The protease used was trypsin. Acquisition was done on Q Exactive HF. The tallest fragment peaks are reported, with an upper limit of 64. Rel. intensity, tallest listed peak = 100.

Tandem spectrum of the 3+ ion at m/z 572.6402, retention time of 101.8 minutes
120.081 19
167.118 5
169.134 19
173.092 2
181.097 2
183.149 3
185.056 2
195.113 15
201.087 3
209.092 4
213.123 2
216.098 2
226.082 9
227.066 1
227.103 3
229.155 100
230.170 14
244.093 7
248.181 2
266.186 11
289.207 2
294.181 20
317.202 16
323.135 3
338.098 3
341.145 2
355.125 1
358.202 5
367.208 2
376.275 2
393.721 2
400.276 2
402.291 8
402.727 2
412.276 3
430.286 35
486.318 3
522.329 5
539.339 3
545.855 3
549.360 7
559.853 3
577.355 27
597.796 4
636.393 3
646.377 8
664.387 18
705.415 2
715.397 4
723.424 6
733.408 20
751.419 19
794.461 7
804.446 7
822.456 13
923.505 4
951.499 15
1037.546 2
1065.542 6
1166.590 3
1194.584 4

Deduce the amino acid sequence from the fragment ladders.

Charge 3+ and m/z 572.6402 put the neutral mass of the precursor at 1714.899 Da.

b fragments, read from the N-terminus, starting with one proton (1.007):
b1 317.202: +316.195 = S with the terminal +229.16
b2 430.286: +113.084 = L/I
b3 577.355: +147.069 = F
b4 664.387: +87.032 = S
b5 751.419: +87.032 = S
b6 822.456: +71.037 = A
b7 951.499: +129.043 = E
b8 1065.542: +114.043 = N
b9 1194.584: +129.042 = E
Gap from the last b ion to MH+ - H2O: 503.31 = an open gap

That gives (+229.16)-SLFSSAENE(503.31 Da); these steps do not settle the rest. Each L may be isoleucine.

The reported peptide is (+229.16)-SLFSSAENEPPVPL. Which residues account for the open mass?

PPVPL weighs 503.311, for the gap of 503.31.
The whole peptide comes to 1714.898 Da, against 1714.899 measured.

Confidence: confident
Matched peaks:
m/z 229.155: y2
m/z 430.286: b2
m/z 577.355: b3
m/z 294.181: internal PPV
m/z 733.408: b5-H2O
m/z 120.081: imm F
m/z 751.419: b5
m/z 664.387: b4
m/z 317.202: b1
m/z 951.499: b7
m/z 195.113: internal PP
m/z 230.170: tag ion
m/z 822.456: b6
m/z 226.082: internal EN-H2O
m/z 646.377: b4-H2O
m/z 402.291: a2
m/z 549.360: a3
m/z 244.093: internal EN
m/z 794.461: a6
m/z 804.446: b6-H2O
m/z 1065.542: b8
m/z 723.424: a5
m/z 522.329: y5
m/z 167.118: internal PP-CO
m/z 1194.584: b9
m/z 923.505: a7
m/z 209.092: internal EP-H2O
m/z 201.087: internal AE
m/z 323.135: internal NEP-H2O
m/z 636.393: a4
m/z 227.103: internal EP
m/z 412.276: b2-H2O
m/z 1166.590: a9
m/z 289.207: a1
m/z 216.098: internal EN-CO
m/z 173.092: internal AE-CO
m/z 341.145: internal NEP
m/z 1037.546: a8